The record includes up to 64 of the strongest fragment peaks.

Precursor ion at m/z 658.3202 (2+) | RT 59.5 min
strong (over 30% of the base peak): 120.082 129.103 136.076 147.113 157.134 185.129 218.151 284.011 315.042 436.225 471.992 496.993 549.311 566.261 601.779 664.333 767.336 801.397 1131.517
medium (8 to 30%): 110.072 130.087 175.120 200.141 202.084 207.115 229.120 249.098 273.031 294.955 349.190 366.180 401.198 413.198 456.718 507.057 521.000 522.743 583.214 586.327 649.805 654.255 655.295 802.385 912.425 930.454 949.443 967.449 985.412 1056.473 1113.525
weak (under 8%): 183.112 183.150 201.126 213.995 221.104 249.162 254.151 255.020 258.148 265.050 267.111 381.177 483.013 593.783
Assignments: y1 at 147.113; y2 at 218.151; y3 at 349.190; y4 at 436.225; y5 at 549.311; y6 at 664.333; y7 at 801.397; y7²⁺ at 401.198; y9²⁺ at 522.743; y10 at 1131.517; y10²⁺ at 566.261; y11²⁺ at 601.779; b2 at 185.129; b7 at 767.336; b9 at 967.449; y1-H2O at 129.103; y1-NH3 at 130.087; y2-H2O at 200.141; y2-NH3 at 201.126; y8-H2O at 912.425; y8-H2O²⁺ at 456.718; b3-H2O at 254.151; b9-H2O at 949.443; a2 at 157.134; prec-NH3²⁺ at 649.805; int(SN) at 202.084; int(DL) at 229.120; int(EH-H2O) at 249.098; int(EH) at 267.111; int(HDL) at 366.180; imm(H) at 110.072
Potential peptides:
1) LASNEHDLSMAK | confident
Mods: none; Molecular formula: C54H90N16O20S; Monoisotopic mass: 1314.6238 Da; Precursor error: +1.6 ppm; Share of listed intensity explained: 60%; Cleavages seen: 10 of 11

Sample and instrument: The sample originates from Homo sapiens. Fragmentation type: HCD.